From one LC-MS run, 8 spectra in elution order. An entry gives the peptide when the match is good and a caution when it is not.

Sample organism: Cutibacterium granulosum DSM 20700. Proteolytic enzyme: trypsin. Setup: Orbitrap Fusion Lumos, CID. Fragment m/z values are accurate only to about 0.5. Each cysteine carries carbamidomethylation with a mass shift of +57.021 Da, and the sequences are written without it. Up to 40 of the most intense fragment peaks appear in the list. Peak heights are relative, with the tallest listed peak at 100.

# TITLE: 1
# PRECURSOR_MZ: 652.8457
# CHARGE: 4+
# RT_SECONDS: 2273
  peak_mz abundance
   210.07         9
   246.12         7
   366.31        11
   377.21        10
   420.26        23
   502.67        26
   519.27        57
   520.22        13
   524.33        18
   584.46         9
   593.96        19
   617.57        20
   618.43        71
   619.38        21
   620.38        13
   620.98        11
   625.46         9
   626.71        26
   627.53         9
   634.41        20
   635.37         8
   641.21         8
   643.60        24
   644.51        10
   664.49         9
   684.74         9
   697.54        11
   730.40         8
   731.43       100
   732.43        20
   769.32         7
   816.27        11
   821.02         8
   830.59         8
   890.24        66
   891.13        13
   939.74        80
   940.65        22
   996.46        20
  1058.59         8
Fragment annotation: 366.31 y7 2+, 420.26 y4, 519.27 y5, 520.22 y5 isotope, 593.96 b16 3+, 618.43 y6, 619.38 y6 isotope, 664.49 b18 3+, 697.54 b19 3+, 730.40 b13 2+, 731.43 y7, 732.43 y7 isotope, 830.59 y8, 890.24 b16 2+, 939.74 b17 2+, 996.46 b18 2+
Peptide matches:
#1 GKHKPQYAPHVDTGDFVIVVN(+0.98)ASK: 0.80
#2 anything else: 0.20
Measured neutral mass: 2607.354 Da

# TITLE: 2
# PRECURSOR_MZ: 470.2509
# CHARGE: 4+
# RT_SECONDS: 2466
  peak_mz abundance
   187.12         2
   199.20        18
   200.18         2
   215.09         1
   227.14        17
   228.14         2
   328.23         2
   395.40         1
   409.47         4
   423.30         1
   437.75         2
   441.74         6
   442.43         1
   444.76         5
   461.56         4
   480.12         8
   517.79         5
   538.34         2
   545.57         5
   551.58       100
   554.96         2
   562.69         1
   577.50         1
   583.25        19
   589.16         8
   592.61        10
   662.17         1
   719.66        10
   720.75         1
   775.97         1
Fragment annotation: 199.20 a2, 227.14 b2, 441.74 y10 3+, 480.12 y11 3+, 517.79 y12 3+, 551.58 y13 3+, 583.25 y8 2+ or y14-H2O 3+, 589.16 y14 3+, 719.66 y11 2+
Peptide matches:
#1 LLTIN(+0.98)GTHRPEWFHR: 0.70
#2 LLTINGTHR(+0.98)PEWFHR: 0.15
#3 anything else: 0.15
The doubt is over which residue is modified.
Measured neutral mass: 1876.974 Da

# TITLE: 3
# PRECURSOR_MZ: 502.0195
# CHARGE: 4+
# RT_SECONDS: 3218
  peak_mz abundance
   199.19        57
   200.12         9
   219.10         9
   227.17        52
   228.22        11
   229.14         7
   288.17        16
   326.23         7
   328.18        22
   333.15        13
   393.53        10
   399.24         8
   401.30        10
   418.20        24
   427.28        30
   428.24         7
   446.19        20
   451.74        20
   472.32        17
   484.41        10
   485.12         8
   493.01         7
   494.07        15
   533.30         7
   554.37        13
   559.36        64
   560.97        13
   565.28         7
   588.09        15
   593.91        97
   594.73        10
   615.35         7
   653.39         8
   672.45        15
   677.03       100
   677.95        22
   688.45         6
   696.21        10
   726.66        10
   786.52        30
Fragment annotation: 199.19 a2, 227.17 b2, 326.23 b3, 418.20 y3-NH3, 451.74 y8 2+ or y12 3+, 554.37 b5, 560.97 y15 3+, 593.91 y16 3+, 615.35 b12-H2O 2+, 653.39 b6, 677.03 y12 2+, 726.66 y13 2+
Peptide matches:
#1 LIVDIVPN(+0.98)HTGSGHELFR: 0.40
#2 anything else: 0.60
Measured neutral mass: 2004.049 Da

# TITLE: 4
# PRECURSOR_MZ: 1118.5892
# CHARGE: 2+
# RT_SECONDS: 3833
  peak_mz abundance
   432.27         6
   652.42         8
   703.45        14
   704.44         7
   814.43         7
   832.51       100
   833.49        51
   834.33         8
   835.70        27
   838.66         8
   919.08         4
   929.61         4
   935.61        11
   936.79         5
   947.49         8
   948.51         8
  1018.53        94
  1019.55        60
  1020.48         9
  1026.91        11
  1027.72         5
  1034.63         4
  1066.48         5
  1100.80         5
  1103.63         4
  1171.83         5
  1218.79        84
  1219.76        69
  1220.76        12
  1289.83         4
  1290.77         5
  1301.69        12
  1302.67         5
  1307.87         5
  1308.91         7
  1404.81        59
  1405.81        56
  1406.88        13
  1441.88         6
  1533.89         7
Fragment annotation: 432.27 y3, 703.45 y6, 704.44 y6 isotope, 814.43 y7-H2O, 832.51 y7, 833.49 y7 isotope, 835.70 y15 2+, 935.61 b9, 936.79 b9 isotope, 947.49 y8, 1018.53 y9, 1019.55 y9 isotope, 1026.91 y19 2+, 1103.63 b11, 1218.79 b12, 1219.76 b12 isotope, 1289.83 b13, 1301.69 y12, 1302.67 y12 isotope, 1404.81 b14, 1405.81 b14 isotope, 1533.89 b15
Peptide matches:
#1 AIPGLDVIRPADAN(+0.98)ETAVAWR: 0.90
Calculated monoisotopic mass: 2235.1648 Da | Error: -0.4 ppm | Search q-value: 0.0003 | Measured neutral mass: 2235.164 Da

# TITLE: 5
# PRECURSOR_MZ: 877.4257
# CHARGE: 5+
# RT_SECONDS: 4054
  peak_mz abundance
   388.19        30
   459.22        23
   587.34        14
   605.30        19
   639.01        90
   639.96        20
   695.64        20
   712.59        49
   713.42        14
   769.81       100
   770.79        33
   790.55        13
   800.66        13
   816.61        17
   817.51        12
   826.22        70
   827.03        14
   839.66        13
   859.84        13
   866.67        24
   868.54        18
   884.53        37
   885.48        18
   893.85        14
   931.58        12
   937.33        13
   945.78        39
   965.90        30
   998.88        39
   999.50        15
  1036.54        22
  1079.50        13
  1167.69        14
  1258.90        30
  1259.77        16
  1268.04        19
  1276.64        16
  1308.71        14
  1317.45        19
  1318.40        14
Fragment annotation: 388.19 b3-H2O or y3-NH3, 459.22 b4-H2O, 587.34 b5-H2O, 605.30 b5, 639.01 y12 2+ or b11 2+, 712.59 y13 2+, 769.81 y14 2+, 826.22 y15 2+, 884.53 y8, 885.48 y8 isotope, 893.85 y25 3+, 965.90 y27 3+, 998.88 y28 3+, 1036.54 y29 3+, 1268.04 b23 2+, 1276.64 y12 or b11, 1317.45 b24 2+
Peptide matches:
#1 EYLAQGGDWQQIVSEAAERGDETVVINFGPTHPSTHGVMR at M+1: 0.55
#2 EYLAQGGDWQQIVSEAAERGDETVVIN(+0.98)FGPTHPSTHGVMR: 0.15
#3 anything else: 0.30
Measured neutral mass: 4382.092 Da (M+1 peak)

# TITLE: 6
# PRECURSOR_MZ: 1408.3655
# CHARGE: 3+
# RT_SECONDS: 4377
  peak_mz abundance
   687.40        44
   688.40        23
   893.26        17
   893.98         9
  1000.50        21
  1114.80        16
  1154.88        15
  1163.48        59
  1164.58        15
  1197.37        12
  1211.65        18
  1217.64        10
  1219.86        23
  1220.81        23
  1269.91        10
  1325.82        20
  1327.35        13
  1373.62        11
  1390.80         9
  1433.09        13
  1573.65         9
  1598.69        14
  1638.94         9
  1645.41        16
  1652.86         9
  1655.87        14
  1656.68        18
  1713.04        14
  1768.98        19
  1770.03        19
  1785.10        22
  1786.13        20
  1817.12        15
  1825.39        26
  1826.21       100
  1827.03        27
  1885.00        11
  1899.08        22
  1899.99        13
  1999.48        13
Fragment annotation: 1000.50 y18 2+, 1163.48 y21 2+, 1217.64 y33 3+, 1219.86 b22 2+, 1390.80 y25 2+, 1598.69 y29 2+, 1655.87 y30 2+, 1713.04 y31 2+, 1817.12 b33 2+, 1825.39 y33 2+, 1885.00 y17
Peptide matches:
#1 LLSFLPQNNTEDAQIVNPNN(+0.98)DVSPDESLRDVVPLDTN(+0.98)K: 0.10
#2 LLSFLPQNNTEDAQIVNPN(+0.98)N(+0.98)DVSPDESLRDVVPLDTNK: 0.05
#3 LLSFLPQNNTEDAQ(+0.98)IVNPNNDVSPDESLRDVVPLDTN(+0.98)K: 0.05
#4 LLSFLPQNNTEDAQIVN(+0.98)PNN(+0.98)DVSPDESLRDVVPLDTNK: 0.05
#5 anything else: 0.75
The doubt is over which residue is modified.
Measured neutral mass: 4222.075 Da

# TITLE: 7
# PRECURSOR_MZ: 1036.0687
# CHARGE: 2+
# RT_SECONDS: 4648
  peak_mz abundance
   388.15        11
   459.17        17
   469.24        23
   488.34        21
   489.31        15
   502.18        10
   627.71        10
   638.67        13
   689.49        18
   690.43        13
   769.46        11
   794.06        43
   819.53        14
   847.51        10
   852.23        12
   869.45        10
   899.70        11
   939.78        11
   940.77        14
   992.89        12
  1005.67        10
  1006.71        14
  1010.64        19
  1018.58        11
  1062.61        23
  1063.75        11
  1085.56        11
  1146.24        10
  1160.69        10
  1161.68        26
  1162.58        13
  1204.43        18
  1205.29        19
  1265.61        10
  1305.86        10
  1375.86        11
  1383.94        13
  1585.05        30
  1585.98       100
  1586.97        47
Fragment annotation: 388.15 b4 or y3, 459.17 a5, 469.24 b5-H2O, 689.49 y6, 899.70 y17 2+, 992.89 y18 2+, 1160.69 y10, 1585.05 y14
Peptide matches:
#1 SWGGVPLTIQTLESLTNVR: 0.70
#2 anything else: 0.30
Measured neutral mass: 2070.123 Da

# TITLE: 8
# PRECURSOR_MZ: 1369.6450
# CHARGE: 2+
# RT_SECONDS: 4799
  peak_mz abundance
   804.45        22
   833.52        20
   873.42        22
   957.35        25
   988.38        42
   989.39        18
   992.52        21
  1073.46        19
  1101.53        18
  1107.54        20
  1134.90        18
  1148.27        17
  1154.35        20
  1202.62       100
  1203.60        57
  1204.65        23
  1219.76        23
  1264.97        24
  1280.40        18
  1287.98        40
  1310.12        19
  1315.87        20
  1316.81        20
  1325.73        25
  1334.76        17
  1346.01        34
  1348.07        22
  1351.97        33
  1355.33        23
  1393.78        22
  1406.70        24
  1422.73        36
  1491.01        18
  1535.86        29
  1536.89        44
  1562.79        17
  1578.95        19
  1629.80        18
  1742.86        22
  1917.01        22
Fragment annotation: 804.45 b7-H2O, 873.42 y7, 988.38 y8, 989.39 y8 isotope, 1101.53 y9, 1202.62 y10, 1203.60 y10 isotope, 1315.87 y11, 1316.81 y11 isotope, 1422.73 b13, 1535.86 b14
Peptide matches:
#1 ALTEFLFGDEDALITLDMSEYSEK at M+1: 0.60
#2 anything else: 0.40
Measured neutral mass: 2737.275 Da (M+1 peak)